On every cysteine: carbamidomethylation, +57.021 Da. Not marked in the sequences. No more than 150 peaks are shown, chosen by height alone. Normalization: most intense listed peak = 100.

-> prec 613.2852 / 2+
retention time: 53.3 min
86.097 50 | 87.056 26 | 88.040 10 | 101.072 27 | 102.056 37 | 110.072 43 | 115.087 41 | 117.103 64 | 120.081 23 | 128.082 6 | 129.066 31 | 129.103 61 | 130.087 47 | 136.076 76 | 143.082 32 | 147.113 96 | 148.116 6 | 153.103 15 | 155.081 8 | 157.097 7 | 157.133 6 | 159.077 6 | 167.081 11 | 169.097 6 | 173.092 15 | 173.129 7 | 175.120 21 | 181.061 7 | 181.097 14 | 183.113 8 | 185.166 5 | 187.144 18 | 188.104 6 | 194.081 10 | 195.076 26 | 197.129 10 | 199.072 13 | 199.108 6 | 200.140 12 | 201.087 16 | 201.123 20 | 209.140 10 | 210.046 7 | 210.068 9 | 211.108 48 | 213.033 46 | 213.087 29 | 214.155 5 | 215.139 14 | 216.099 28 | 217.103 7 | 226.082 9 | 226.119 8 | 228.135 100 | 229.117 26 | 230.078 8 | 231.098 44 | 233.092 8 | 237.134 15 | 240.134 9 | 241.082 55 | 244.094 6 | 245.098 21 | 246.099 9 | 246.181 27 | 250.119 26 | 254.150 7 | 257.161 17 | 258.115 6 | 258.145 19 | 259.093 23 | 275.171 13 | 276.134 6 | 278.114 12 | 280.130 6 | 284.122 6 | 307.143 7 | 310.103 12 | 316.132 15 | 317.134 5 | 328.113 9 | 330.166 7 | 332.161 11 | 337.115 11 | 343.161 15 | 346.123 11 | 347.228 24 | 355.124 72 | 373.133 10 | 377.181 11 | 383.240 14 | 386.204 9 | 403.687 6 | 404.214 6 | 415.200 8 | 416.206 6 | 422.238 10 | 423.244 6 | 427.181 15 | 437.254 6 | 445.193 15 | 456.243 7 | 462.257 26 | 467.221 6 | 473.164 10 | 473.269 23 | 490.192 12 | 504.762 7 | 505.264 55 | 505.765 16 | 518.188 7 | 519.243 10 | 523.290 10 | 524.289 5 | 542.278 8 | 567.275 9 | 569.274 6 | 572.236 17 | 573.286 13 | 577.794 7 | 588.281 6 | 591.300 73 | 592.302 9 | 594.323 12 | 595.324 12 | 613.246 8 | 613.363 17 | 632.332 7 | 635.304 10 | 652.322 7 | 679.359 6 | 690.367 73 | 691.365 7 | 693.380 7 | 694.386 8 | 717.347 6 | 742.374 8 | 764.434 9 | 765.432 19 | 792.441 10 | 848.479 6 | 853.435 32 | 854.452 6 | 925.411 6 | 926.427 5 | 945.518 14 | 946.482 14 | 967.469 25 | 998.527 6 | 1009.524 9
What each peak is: 147.11 [y1 +K], 246.18 [y2 +V], 347.23 [y3 +T], 462.26 [y4 +D], 591.30 [y5 +E], 690.37 [y6 +V], 853.44 [y7 +Y], 967.47 [y8 +N], 259.09 [b2 +EE], 373.13 [b3 +N], 129.10 [y1-H2O], 130.09 [y1-NH3], 573.29 [y5-H2O], 241.08 [b2-H2O], 355.12 [b3-H2O], 518.19 [b4-H2O], 102.06 [a1], 231.10 [a2], 328.11 [internal EDT-H2O], 346.12 [internal EDT], 377.18 [internal NYV], 445.19 [internal VEDT], 87.06 [imm. N], 88.04 [imm. D], 136.08 [imm. Y], 148.12 [y1+i], 592.30 [y5+i], 691.37 [y6+i]
First choice: EENYVEDTVK
Probability: 0.99
PTMs: none | Calculated mass: 1224.5510 Da | Mass error: +3.9 ppm | Cleavages seen: 8 of 9 | From protein: K Homology domain-containing protein (vgln-1, Q17832) | Precursor neutral mass: 1224.556 Da
Probable co-eluting peptide: TNPM(+15.99)AVATFQK [z=2] - 216.10 [b2], 275.17 [y2], 422.24 [y3], 523.29 [y4], 594.32 [y5], 764.43 [y7]

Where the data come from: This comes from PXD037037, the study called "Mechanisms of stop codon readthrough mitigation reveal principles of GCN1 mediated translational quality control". Species in the dataset: Caenorhabditis elegans and Homo sapiens. The protease here was trypsin. Mass spectrometer: Q Exactive HF. Fragmentation method: HCD.